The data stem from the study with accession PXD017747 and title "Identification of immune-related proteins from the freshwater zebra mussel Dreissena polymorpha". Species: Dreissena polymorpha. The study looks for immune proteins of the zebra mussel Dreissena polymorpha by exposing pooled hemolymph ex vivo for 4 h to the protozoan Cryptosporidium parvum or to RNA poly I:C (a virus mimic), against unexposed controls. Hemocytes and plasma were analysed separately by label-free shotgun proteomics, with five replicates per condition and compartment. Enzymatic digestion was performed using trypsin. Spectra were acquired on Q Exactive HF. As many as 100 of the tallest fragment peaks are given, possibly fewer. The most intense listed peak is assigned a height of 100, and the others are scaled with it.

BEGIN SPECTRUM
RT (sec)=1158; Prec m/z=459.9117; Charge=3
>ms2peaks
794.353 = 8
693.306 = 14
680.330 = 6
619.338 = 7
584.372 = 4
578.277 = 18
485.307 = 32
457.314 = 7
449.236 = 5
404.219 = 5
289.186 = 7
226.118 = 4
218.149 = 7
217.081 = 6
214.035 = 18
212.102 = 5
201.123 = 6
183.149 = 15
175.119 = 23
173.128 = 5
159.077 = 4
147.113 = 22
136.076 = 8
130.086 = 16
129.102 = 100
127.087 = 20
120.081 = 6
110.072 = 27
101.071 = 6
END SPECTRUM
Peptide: KVTGVVTDSSDAAK (99%)
Modifications: none; Chemical formula: C57H100N16O23; Intensity explained: 60%; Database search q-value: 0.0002; Source protein: Oxysterol-binding protein (DPMN_100244, A0A9D4LFJ3); Protein positions: 579-592; Species: Dreissena polymorpha
Interpreted peaks: [(129.102, "y1-H2O"), (130.086, "y1-NH3"), (147.113, "y1"), (201.123, "y2-NH3"), (218.149, "y2"), (289.186, "y3"), (404.219, "y4"), (457.314, "a5"), (485.307, "b5"), (578.277, "y6"), (584.372, "b6"), (693.306, "y7"), (794.353, "y8")]